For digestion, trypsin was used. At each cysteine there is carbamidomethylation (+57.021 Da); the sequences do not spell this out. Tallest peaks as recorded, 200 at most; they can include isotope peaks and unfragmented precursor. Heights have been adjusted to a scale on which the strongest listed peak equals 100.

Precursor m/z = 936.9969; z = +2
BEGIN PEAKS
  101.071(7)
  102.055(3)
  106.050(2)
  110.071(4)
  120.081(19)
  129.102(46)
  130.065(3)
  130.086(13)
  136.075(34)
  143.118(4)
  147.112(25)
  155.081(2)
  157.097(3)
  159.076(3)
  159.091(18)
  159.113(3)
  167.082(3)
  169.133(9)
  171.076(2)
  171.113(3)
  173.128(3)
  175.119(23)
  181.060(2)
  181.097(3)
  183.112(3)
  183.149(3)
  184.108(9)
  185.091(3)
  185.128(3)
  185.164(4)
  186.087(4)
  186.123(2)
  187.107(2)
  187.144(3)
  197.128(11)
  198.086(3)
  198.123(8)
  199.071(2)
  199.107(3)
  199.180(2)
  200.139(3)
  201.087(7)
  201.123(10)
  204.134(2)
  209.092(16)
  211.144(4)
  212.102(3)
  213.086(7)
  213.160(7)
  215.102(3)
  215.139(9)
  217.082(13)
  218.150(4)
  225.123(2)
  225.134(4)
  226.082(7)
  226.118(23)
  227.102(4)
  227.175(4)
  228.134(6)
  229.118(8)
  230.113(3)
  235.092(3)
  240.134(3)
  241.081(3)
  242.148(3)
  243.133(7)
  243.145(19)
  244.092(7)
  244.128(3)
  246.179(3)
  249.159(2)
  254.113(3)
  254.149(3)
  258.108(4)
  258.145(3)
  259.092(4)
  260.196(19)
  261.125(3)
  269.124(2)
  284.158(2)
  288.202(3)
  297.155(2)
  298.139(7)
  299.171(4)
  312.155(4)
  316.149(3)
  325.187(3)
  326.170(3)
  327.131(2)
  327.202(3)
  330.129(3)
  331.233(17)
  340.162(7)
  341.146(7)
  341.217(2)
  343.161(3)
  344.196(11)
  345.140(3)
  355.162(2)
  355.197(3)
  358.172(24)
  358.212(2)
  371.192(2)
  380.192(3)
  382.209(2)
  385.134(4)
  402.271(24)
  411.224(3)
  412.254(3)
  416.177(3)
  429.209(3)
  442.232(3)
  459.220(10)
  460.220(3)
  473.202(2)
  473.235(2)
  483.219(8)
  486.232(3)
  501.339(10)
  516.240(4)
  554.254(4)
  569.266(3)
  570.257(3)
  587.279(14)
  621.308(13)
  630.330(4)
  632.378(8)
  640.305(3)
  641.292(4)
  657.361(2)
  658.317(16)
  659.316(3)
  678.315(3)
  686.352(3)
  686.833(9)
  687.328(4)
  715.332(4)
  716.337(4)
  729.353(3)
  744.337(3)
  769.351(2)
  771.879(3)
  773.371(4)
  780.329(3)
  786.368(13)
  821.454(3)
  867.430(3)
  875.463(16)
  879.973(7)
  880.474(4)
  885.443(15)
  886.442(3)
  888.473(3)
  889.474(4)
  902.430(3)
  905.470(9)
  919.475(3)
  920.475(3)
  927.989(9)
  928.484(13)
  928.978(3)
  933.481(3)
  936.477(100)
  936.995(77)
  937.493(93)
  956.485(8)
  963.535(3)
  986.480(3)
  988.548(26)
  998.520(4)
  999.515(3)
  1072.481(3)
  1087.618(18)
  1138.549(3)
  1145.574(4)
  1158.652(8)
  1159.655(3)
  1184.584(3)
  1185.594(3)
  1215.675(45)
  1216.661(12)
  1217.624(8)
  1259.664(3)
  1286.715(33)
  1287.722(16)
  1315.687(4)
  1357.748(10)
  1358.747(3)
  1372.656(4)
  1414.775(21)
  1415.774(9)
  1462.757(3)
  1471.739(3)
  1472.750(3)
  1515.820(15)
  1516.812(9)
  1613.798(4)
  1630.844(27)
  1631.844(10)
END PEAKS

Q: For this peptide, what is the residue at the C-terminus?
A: It is lysine (K).

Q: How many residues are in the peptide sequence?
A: The peptide is 19 residues long.

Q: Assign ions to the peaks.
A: imm. E 102.055, y1-H2O 129.102, y1-NH3 130.086, int(AV-CO) 143.118, y1 147.112, int(TG) 159.076, int(AV) 171.113, int(AI) 185.128, int(VL-CO) 185.164, int(DT-H2O) 199.071, int(LN-CO) 200.139, int(TGA-H2O) 212.102, int(VL) 213.160, int(DT) 217.082, b2-H2O 225.134, int(NE-H2O) 226.082, b2-NH3 226.118, int(LN) 228.134, int(TGA) 230.113, int(VAA) 242.148, b2 243.145, int(NE) 244.092, int(KD) 244.128, y2 260.196, int(AGAV) 299.171, int(VLN) 327.202, y3 331.233, b3-H2O 340.162, b3-NH3 341.146, int(GAVL) 341.217, int(DTGA) 345.140, b3 358.172, y4 402.271, b4 459.220, b4 iso1 460.220, y5 501.339, b5 516.240, b6-H2O 569.266, b6-NH3 570.257, b6 587.279, b13²⁺ 621.308, y6 632.378, b7-H2O 640.305, b7-NH3 641.292, b7 658.317, b7 iso1 659.316, b14-NH3²⁺ 678.315, b14²⁺ 686.833, b14²⁺ iso1 687.328, b8 715.332, b9-NH3 769.351, b16²⁺ 771.879, b9 786.368, b10-H2O 867.430, y8 875.463, y18²⁺ 879.973, y18²⁺ iso1 880.474, b10 885.443, b10 iso1 886.442, prec-H2O²⁺ 927.989, prec-NH3²⁺ 928.484, prec-NH3²⁺ iso1 928.978, prec²⁺ 936.995, prec²⁺ iso1 937.493, y9 988.548, b11 998.520, b11 iso1 999.515, y10 1087.618, y11 1158.652, y11 iso1 1159.655, y12 1215.675, y13 1286.715, y13 iso1 1287.722, y14 1357.748, y14 iso1 1358.747, b14 1372.656, y15 1414.775, y15 iso1 1415.774, y16 1515.820, y16 iso1 1516.812, b17 1613.798, y17 1630.844, y17 iso1 1631.844

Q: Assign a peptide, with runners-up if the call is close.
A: NKDTGAAGAVLNEMVAAIK 99%

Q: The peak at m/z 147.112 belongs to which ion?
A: m/z 147.112, ion y1, the last residue (K), charge 1+.